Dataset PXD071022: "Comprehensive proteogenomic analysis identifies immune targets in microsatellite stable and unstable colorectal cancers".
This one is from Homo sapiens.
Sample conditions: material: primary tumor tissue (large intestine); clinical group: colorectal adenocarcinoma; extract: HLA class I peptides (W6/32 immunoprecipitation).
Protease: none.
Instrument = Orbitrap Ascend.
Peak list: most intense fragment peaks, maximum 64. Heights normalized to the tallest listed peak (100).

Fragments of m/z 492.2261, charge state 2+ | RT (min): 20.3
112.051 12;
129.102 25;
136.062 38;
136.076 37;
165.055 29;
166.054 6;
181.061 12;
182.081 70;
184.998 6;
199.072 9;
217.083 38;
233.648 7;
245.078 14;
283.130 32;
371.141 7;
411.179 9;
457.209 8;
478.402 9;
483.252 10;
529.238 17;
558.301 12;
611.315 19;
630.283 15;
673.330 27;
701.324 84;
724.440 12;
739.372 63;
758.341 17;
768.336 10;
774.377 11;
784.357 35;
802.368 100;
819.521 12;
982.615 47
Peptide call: DEQRTATY - almost certain
PTMs: none | Calculated mass: 982.4356 Da | Source protein: Aurora kinase A (AURKA, O14965) | Residues: 229-236 | Observed mass: 982.438 Da
Assignments: Y immonium = 136.08; y1 = 182.08; a2 = 217.08; b2 = 245.08; y2 = 283.13; b4 = 529.24; y5 = 611.32; b5 = 630.28; a6 = 673.33; b6 = 701.32; y6 = 739.37; a7 = 774.38; b7-H2O = 784.36; b7 = 802.37